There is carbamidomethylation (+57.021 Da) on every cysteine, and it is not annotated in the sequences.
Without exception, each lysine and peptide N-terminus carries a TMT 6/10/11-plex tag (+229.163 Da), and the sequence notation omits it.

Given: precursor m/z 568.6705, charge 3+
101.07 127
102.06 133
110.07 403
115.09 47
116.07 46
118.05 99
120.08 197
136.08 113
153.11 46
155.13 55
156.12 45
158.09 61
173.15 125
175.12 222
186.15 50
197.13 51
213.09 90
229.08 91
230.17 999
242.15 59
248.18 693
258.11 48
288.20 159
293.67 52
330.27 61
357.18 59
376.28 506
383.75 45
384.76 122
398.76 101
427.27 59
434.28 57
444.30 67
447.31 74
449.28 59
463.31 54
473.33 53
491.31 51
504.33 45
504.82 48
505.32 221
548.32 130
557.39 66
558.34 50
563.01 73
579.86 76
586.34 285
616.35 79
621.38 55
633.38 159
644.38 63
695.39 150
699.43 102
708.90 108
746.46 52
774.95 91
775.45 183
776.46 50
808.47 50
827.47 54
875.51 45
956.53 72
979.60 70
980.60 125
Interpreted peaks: 230.17 is cleaved tag; 175.12 is y1; 288.20 is y2; 102.06 is immonium E; 708.90 is b8²⁺; 579.86 is b6²⁺; 644.38 is b7²⁺; 158.09 is y1-NH3
Ranked matches:
- KIESLEEEIR 90%
Elemental formula: C69[13C]8H132N16[15N]2O24; Precursor mass error: +1.5 ppm; Share of listed intensity explained: 23%; Bond coverage: 4 of 9

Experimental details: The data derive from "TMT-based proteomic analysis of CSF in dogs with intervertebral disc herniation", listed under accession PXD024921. The analysed material came from Canis lupus familiaris. Proteolysis: trypsin. Instrument for these spectra: Q Exactive Plus.